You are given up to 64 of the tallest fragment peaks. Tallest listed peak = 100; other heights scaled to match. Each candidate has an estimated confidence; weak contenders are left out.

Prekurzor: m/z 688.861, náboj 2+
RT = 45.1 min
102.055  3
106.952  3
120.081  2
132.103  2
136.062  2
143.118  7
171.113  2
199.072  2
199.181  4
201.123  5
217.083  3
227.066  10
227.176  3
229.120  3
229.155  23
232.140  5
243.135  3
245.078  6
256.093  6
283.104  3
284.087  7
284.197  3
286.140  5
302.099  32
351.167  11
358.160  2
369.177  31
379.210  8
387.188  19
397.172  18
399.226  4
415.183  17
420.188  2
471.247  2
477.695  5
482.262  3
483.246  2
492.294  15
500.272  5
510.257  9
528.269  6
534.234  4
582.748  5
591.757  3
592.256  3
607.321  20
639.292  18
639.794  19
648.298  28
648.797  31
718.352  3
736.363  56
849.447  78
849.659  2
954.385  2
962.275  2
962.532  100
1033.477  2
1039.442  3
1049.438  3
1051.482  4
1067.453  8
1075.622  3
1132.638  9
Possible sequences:
  EDGLLLEDIFGR (50%)
  EDGILLEDIFGR (50%)
Precursor neutral mass: 1375.707 Da
Fragment matches (top candidate): y8 (962.532); y7 (849.447); y6 (736.363); b3 (302.099); y5 (607.321); a4 (387.188); b4-H2O (397.172); b4 (415.183); y4 (492.294); b2-H2O (227.066); b5-H2O (510.257); y10 (1132.638); y3 (379.210); b3-H2O (284.087); GL-CO internal (143.118); b2 (245.078); b5 (528.269); a5 (500.272); DGL internal (286.140); y2 (232.140); DI-CO internal (201.123); LL-CO internal (199.181); DGLL internal (399.226); LE internal (243.135); LL internal (227.176); GLL internal (284.197); y6-H2O (718.352); a2 (217.083); y9 (1075.622); DI internal (229.120); a1 (102.055); LLED internal (471.247); GL internal (171.113); imm. F (120.081); LED internal (358.160)

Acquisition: The sample: organism: Desulfofundulus kuznetsovii; strain: TPOSR; material: cells; genotype: wild type; treatment: electron donor: butanol; dose: 5 mM; medium: sulfate basal medium with cobalt and vitamin B12; time: mid-exponential phase; setting: 55 °C. The protease here was trypsin. Instrument = Orbitrap Exploris 480; fragmentation = HCD.